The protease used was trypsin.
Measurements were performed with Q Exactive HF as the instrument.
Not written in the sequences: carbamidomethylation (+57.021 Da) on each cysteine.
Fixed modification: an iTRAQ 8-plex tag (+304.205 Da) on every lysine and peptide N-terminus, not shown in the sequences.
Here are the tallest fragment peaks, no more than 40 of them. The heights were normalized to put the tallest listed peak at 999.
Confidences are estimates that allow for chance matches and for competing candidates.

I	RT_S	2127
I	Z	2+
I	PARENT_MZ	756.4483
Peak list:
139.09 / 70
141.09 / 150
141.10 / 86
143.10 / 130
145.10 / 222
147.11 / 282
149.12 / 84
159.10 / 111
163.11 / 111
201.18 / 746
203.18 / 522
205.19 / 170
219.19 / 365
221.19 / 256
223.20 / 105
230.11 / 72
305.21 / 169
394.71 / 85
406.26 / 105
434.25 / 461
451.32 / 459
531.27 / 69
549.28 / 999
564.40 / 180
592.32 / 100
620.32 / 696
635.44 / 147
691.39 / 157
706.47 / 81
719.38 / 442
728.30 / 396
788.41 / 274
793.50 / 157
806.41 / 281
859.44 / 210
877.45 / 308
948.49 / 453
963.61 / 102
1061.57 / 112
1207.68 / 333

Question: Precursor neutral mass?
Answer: Computed: 1510.882 Da. Method: (m/z − 1.00728) × 2.

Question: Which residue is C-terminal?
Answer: Lysine, K.

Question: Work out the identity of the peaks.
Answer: 451.32 -> y1 +K | 564.40 -> y2 +L | 635.44 -> y3 +A | 706.47 -> y4 +A | 793.50 -> y5 +S | 963.61 -> y7 +AV | 434.25 -> b1 +E | 549.28 -> b2 +D | 620.32 -> b3 +A | 719.38 -> b4 +V | 806.41 -> b5 +S | 877.45 -> b6 +A | 948.49 -> b7 +A | 1061.57 -> b8 +L | 531.27 -> b2-H2O | 788.41 -> b5-H2O | 859.44 -> b6-H2O | 406.26 -> a1 | 592.32 -> a3 | 691.39 -> a4 | 230.11 -> int(SAA) | 305.21 -> intact tag

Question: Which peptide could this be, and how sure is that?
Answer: EDAVSAALK, confident, 99%

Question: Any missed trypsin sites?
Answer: There are none.

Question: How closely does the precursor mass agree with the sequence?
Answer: Error in ppm: +0.3 (calculated m/z 756.4481).

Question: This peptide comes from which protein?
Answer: Lumican (LUM, A0A452FV45), residues 177 to 185; it is shared, with other genes numbering 1.

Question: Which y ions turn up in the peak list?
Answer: y1, y2, y3, y4, y5 and y7.